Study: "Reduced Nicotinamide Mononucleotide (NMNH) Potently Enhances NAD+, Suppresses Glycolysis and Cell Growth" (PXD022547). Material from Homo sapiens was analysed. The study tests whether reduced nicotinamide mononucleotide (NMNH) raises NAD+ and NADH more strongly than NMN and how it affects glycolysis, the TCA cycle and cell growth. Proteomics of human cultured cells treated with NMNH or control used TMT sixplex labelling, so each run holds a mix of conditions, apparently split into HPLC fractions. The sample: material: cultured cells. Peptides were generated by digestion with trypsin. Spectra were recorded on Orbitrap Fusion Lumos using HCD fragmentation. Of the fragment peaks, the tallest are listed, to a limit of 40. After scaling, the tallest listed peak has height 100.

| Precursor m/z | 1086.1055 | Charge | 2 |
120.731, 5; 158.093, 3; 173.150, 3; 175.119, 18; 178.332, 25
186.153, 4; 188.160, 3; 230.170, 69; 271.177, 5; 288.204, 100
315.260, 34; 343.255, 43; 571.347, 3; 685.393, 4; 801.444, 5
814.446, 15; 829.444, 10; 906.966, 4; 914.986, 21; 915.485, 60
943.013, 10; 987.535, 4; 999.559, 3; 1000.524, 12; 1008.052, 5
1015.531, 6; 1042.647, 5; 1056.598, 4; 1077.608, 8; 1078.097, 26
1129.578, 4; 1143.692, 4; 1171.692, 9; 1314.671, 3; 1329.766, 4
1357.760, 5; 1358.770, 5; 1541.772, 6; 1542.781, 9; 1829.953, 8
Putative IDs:
  [+229.1629]-LPMNK[+229.1629]EWPSNLDLR 99%
Modified residues: a TMT 6/10/11-plex tag on the N-terminus and a TMT 6/10/11-plex tag on K5
Theoretical neutral mass: 2170.1974 Da
Mass error: -0.5 ppm
Matched intensity: 67%
Bonds covered: 8 of 13
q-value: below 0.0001
Protein's organism: Homo sapiens
Interpreted peaks:
mz,ion
158.093,y1-NH3+
175.119,y1+
230.170,intact tag
271.177,y2-NH3+
288.204,y2+
315.260,a1+
343.255,b1+
571.347,b3+
685.393,b4+
814.446,y7+
829.444,int(PMNK[+229.1629]E)
914.986,y13++
1000.524,y8+
1015.531,int(PMNK[+229.1629]EW)
1042.647,b5+
1077.608,precursor-NH3++
1129.578,y9+
1143.692,a6+
1171.692,b6+
1357.760,b7+
1358.770,b7+ M+1